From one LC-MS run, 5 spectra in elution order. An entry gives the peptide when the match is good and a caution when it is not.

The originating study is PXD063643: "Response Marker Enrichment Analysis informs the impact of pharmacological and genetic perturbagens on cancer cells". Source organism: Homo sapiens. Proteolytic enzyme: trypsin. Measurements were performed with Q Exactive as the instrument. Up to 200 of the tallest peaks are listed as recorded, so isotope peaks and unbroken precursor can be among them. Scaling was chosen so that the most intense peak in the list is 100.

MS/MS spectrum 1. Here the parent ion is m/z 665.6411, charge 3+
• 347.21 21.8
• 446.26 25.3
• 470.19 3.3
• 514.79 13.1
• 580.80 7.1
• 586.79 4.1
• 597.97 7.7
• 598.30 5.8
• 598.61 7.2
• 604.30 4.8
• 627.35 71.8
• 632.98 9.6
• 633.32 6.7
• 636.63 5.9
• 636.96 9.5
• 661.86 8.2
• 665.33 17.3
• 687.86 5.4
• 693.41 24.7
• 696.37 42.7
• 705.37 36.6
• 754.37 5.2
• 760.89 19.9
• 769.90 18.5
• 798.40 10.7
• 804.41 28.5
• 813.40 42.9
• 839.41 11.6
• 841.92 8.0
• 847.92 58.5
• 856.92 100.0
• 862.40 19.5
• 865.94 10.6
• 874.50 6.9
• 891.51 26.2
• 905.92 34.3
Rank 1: SPSSESS[+79.9663]PQHPTPPARPR
Posterior probability: 95%
PTMs: phosphorylation on S7 | Formula: C80H128N27O31P | Species: Homo sapiens | Observed mass: 1993.901 Da
Annotated peaks: y6++ at 347.21 | y8++ at 446.26 | b5-H2O+ at 470.19 | y9++ at 514.79 | y11++ at 627.35 | precursor-H3PO4+++ at 632.98 | precursor-H3PO4+++ isotope at 633.32 | y17+++ at 636.63 | y17+++ isotope at 636.96 | y12-H3PO4++ at 661.86 | y6+ at 693.41 | y13-H3PO4++ at 705.37 | y13++ at 754.37 | y14-H3PO4++ at 769.90 | y15-H3PO4++ at 813.40 | y16-H3PO4++ at 856.92 | y15++ at 862.40 | y8-NH3+ at 874.50 | y8+ at 891.51 | y16++ at 905.92

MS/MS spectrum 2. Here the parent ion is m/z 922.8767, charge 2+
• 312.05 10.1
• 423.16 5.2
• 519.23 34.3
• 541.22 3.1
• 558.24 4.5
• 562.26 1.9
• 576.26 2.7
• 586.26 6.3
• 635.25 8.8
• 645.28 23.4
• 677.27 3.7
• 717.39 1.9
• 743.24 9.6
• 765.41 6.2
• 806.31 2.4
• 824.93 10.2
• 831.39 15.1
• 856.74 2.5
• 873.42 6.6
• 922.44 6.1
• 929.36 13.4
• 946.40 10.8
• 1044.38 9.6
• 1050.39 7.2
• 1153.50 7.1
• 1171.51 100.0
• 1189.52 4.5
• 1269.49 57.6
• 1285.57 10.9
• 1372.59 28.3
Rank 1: TSSVSNPQDSVGS[+79.9663]PC[+57.0215]SR
Posterior probability: 90%
PTMs: phosphorylation on S13 and carbamidomethylation on C15 | Formula: C68H114N23O33PS | Species: Homo sapiens | Observed mass: 1843.739 Da
Annotated peaks: y4+ at 519.23 | b6-H2O+ at 558.24 | b6+ at 576.26 | y11-H3PO4++ at 586.26 | y11++ at 635.25 | y6-H3PO4+ at 645.28 | y8-H3PO4+ at 831.39 | y8+ at 929.36 | y9-H3PO4+ at 946.40 | y9+ at 1044.38 | y11-H3PO4+ at 1171.51 | y11+ at 1269.49 | y12-H3PO4+ at 1285.57 | y13-H3PO4+ at 1372.59

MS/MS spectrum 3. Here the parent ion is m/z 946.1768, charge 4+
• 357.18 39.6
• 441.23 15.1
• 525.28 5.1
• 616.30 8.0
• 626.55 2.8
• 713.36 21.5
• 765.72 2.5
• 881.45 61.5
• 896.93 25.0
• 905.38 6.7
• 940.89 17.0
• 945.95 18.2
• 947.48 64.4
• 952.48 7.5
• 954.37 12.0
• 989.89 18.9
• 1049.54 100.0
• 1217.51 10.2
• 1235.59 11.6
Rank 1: APEGDDFLS[+79.9663]LHAESDGEGALQVDLGEPAPAPPAADSR
Posterior probability: 45%
Other contenders: APEGDDFLSLHAES[+79.9663]DGEGALQVDLGEPAPAPPAADSR (confidence 45%)
Species: Homo sapiens | Observed mass: 3780.678 Da
Annotated peaks, taking the likeliest candidate: y7++ at 357.18 | y9++ at 441.23 | y11++ at 525.28 | y6+ at 616.30 | y7+ at 713.36 | y9+ at 881.45 | b18-H3PO4++ at 905.38 | b19-H3PO4++ at 940.89 | y10+ at 952.48 | b18++ at 954.37 | b19++ at 989.89 | y11+ at 1049.54 | b23++ at 1217.51 | y13+ at 1235.59

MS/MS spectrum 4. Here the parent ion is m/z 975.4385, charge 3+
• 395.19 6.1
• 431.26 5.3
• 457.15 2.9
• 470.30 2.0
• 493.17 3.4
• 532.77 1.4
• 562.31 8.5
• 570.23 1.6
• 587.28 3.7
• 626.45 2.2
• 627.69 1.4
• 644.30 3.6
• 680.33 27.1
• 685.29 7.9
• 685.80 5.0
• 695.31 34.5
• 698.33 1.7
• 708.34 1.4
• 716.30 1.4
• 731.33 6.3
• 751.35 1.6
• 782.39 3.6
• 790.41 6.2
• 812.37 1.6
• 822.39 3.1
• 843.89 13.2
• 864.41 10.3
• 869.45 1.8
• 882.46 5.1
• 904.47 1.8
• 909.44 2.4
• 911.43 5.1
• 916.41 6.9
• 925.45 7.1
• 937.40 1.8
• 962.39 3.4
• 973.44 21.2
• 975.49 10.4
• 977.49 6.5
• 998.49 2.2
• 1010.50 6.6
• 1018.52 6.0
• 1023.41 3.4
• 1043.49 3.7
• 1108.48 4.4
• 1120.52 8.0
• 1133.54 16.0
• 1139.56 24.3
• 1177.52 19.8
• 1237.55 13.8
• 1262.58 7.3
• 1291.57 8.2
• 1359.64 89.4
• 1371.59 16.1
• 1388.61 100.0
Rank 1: S[+79.9663]PLDPDSGLLSC[+57.0215]TLPNGFGGQSGPEGER
Posterior probability: 90%
PTMs: phosphorylation on S1 and carbamidomethylation on C12 | Formula: C119H187N34O48PS | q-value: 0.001 | Species: Homo sapiens | Observed mass: 2923.294 Da
Annotated peaks: b4-H3PO4+ at 395.19 | b4+ at 493.17 | y5+ at 587.28 | y6+ at 644.30 | y7+ at 731.33 | y15++ at 751.35 | b9-H3PO4+ at 864.41 | y9+ at 916.41 | b9+ at 962.39 | y10+ at 973.44 | b10-H3PO4+ at 977.49 | y11+ at 1120.52 | y12+ at 1177.52 | y13+ at 1291.57 | y14-NH3+ at 1371.59 | y14+ at 1388.61

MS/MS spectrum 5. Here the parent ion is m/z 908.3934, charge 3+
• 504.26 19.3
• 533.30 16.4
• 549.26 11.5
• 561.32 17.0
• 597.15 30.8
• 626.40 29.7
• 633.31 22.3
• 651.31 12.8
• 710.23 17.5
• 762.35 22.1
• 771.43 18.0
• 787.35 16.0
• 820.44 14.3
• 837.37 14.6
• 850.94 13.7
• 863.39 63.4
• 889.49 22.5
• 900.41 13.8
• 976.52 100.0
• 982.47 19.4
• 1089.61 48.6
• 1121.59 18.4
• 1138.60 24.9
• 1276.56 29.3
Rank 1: LVGSGFPLPS[+79.9663]SDLDDS[+79.9663]LTEEIDEK
Posterior probability: 25%
Other contenders: LVGSGFPLPSS[+79.9663]DLDDS[+79.9663]LTEEIDEK (confidence 20%); LVGSGFPLPS[+79.9663]S[+79.9663]DLDDSLTEEIDEK (confidence 10%); something unlisted (confidence 45%)
Observed mass: 2722.158 Da
Annotated peaks, taking the likeliest candidate: y4+ at 504.26 | y5+ at 633.31 | y6+ at 762.35 | b8+ at 771.43 | y7+ at 863.39